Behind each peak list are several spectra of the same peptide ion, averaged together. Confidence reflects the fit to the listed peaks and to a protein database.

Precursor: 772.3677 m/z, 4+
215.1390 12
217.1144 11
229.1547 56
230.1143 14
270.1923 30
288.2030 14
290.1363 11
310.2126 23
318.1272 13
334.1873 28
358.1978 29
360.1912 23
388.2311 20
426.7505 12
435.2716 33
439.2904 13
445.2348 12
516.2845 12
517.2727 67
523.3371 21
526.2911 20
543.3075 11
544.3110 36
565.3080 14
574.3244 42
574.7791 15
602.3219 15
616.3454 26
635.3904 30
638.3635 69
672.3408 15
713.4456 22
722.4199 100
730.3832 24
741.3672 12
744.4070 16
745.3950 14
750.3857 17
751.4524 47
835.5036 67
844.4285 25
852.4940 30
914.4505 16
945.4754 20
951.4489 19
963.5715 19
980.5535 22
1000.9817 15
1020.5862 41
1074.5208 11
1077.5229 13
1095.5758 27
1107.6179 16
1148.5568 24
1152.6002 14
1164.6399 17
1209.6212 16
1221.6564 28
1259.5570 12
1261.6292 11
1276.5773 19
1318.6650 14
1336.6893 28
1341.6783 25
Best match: KHDAIWYYALGYSLESDETNNVENVR 99%
PTMs: none; Formula: C137H200N36O46; Bonds covered: 15 of 25; Order taken from the database: K1-I5, W6-Y7, S13-E15, S16-D17, N24-R26
Fragment assignments: 388.2311 (y3) | 517.2727 (y4) | 616.3454 (y5) | 730.3832 (y6) | 844.4285 (y7) | 945.4754 (y8) | 1074.5208 (y9) | 1276.5773 (y11) | 565.3080 (b5) | 914.4505 (b7) | 1077.5229 (b8) | 1148.5568 (b9) | 574.7791 (b9 2+) | 1261.6292 (b10) | 1318.6650 (b11) | 741.3672 (b12 2+) | 1259.5570 (y11-NH3)

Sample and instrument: This sample is of Escherichia coli origin. The data were collected using HCD fragmentation.